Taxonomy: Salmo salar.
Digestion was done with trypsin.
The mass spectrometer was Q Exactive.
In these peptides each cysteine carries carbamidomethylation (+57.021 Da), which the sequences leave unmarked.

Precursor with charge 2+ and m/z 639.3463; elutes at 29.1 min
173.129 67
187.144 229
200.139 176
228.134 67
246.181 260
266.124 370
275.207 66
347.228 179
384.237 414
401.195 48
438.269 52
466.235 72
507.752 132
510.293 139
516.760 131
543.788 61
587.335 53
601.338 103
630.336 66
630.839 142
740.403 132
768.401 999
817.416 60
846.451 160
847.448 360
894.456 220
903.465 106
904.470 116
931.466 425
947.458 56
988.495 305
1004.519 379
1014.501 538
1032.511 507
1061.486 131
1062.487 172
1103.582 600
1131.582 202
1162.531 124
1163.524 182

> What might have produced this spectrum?
NLRPGTEYTVK (prob. 99%)

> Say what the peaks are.
y2 (246.181), y3 (347.228), y4 (510.293), y8 (894.456), b2 (228.134), b3 (384.237), b7 (768.401), b8 (931.466), b8++ (466.235), b9 (1032.511), b9++ (516.760), b10 (1131.582), b9-H2O (1014.501), b9-H2O++ (507.752), a2 (200.139), a7 (740.403), a8 (903.465), a9 (1004.519), a10 (1103.582), parent-H2O++ (630.336), parent-NH3++ (630.839), a8 iso1 (904.470)
Probable co-eluting peptide: ITDETDYYKK/2 at m/z 638.31, with y2 (275.207), y3 (438.269), y4 (601.338), y8 (1061.486), y9 (1162.531)